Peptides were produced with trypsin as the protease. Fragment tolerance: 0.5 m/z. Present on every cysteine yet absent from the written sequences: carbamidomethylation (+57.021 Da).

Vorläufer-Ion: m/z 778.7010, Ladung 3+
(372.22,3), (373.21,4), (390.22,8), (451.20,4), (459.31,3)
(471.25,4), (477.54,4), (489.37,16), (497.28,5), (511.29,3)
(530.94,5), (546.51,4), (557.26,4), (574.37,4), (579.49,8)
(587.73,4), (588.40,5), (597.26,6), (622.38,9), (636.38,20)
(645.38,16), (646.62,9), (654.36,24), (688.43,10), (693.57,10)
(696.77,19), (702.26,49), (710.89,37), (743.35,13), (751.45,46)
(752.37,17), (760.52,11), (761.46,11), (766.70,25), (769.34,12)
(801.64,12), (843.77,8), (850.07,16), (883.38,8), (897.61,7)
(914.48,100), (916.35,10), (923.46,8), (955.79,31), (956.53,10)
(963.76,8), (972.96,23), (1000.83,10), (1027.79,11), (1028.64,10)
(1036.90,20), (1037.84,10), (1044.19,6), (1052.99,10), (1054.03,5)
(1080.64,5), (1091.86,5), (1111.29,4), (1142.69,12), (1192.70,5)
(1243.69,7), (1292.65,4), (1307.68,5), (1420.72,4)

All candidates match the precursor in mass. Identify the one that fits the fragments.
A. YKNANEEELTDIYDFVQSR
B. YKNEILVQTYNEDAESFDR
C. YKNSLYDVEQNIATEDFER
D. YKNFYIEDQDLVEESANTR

YKNANEEELTDIYDFVQSR (A). Matched b and y ion counts: 24 for A, 3 for B, 4 for C and 4 for D.

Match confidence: confident, 99%
Peak identities:
  372.22 y3-H2O
  373.21 y3-NH3
  390.22 y3
  459.31 b4-H2O
  471.25 y4-H2O
  489.37 y4
  546.51 b9++
  574.37 b5-NH3
  622.38 y10++
  636.38 y5
  645.38 b11-H2O++
  654.36 b11++
  710.89 b12++
  743.35 y12++
  751.45 y6
  752.37 y6 iso1
  850.07 b14++
  914.48 y7
  923.46 b15++
  972.96 b16++
  1036.90 b17++
  1080.64 b18++
  1142.69 y9
  1192.70 b10
  1243.69 y10
  1307.68 b11
  1420.72 b12